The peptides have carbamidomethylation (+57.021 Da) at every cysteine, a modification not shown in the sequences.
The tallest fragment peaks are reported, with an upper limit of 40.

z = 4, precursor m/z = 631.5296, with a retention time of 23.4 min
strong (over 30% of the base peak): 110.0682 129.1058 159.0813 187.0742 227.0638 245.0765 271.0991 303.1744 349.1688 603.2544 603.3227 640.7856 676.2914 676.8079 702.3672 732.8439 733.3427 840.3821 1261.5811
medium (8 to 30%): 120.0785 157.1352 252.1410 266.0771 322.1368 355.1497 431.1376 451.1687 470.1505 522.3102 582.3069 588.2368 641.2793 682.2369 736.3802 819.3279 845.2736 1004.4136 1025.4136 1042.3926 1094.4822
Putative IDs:
#1 DANGEDELGSALAGEDENHHLSDK (90%)
Modified residues: none | Chemical formula: C101H155N31O45 | Intensity explained: 33% | Backbone bonds with an ion: 8 of 23 | Order not shown by the fragments: D1-A2, N3-L8, G9-A11, G14-E15, D16-N18, H19-L21, S22-K24
What each peak is: 187.0742 b2, 349.1688 y3, 470.1505 b5-NH3, 603.2544 y10-H2O^2, 640.7856 y11^2, 676.2914 y12^2, 732.8439 y13^2, 736.3802 y6, 840.3821 y16^2, 1042.3926 b11-NH3, 1094.4822 y9

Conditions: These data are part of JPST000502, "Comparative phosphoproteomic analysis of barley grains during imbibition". The study asks how after-ripening, which reduces grain dormancy, changes phosphosignaling in barley embryos during water imbibition. Freshly harvested and after-ripened half-grains were imbibed for 0, 1, 3 and 10 h, and the phosphoproteomes of the dissected embryos were compared. Sample conditions: organism: Hordeum vulgare; strain: Golden Promise; material: embryo; extract: phosphopeptide enrichment (HAMMOC, titania). The digestion used trypsin. Which instrument? TripleTOF 5600.